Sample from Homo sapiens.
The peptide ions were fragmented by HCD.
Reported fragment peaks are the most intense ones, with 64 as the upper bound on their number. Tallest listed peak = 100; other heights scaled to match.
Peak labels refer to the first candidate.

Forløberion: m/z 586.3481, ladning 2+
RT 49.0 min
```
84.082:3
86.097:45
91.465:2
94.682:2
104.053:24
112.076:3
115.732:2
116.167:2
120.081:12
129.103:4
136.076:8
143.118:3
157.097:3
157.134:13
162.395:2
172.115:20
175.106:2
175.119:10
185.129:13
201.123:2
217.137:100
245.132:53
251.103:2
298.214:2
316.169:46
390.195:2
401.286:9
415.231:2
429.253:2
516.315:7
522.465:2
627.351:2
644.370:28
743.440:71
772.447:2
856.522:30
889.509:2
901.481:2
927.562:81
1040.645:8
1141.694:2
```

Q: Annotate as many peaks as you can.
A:
y1 +R	175.119
y3 +IL	401.286
y4 +D	516.315
y5 +Q	644.370
y6 +V	743.440
y7 +I	856.522
y8 +A	927.562
y9 +L	1040.645
b2 +ML	245.132
b3 +A	316.169
b4 +I	429.253
y5-NH3	627.351
a2	217.137
int LA-CO	157.134
int LA	185.129
int LAI	298.214
immonium L/I	86.097
immonium M	104.053

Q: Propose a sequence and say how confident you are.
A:
1. MLAIVQDILR (confidence 99%)

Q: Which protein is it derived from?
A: Microsomal triglyceride transfer protein large subunit (MTTP, P55157), residues 575 to 584.